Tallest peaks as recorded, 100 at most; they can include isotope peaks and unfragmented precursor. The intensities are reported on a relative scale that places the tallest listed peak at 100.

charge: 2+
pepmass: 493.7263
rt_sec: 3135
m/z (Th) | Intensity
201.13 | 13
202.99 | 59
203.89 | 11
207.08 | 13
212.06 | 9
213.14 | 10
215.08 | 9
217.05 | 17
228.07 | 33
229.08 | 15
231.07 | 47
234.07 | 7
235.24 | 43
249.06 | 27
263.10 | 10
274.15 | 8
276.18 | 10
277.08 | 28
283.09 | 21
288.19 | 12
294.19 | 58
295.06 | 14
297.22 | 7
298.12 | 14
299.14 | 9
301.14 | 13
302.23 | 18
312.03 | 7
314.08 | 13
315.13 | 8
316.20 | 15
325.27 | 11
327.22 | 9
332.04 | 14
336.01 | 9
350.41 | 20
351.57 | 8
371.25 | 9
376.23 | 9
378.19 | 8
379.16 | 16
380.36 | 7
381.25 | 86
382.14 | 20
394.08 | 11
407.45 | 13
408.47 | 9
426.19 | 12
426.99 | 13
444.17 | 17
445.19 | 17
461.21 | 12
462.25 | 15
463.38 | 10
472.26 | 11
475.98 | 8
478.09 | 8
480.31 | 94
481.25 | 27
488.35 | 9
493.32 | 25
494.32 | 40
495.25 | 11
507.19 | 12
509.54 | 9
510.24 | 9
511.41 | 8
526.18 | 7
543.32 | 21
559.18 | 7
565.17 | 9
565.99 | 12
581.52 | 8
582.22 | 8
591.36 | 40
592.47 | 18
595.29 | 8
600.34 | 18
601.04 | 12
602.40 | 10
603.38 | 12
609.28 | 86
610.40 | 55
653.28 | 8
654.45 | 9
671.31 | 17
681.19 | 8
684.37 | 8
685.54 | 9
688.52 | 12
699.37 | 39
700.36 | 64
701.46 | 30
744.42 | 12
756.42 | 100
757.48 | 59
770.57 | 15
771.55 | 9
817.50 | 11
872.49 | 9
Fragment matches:
202.99 → a2
213.14 → b2-H2O
231.07 → b2
276.18 → y2-H2O
294.19 → y2
378.19 → b3
381.25 → y3
382.14 → y3 iso1
462.25 → y4-H2O
480.31 → y4
481.25 → y4 iso1
507.19 → b4
609.28 → y5
756.42 → y6
757.48 → y6 iso1
Assignment: DDFEVSFK (strong)
Calculated monoisotopic mass: 985.4393 Da; Backbone bonds with an ion: 5 of 7; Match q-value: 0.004; Precursor neutral mass: 985.438 Da

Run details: The sample was sourced from Arabidopsis thaliana. Sample conditions: genotype: DCS6 overexpression (YFP tag); treatment: immunoprecipitation bait DCS6 (YFP tag). Digestion: trypsin. Fragmentation was carried out by HCD, with Orbitrap Fusion as the instrument. Fragment masses are of low resolution, good to about 0.5 m/z.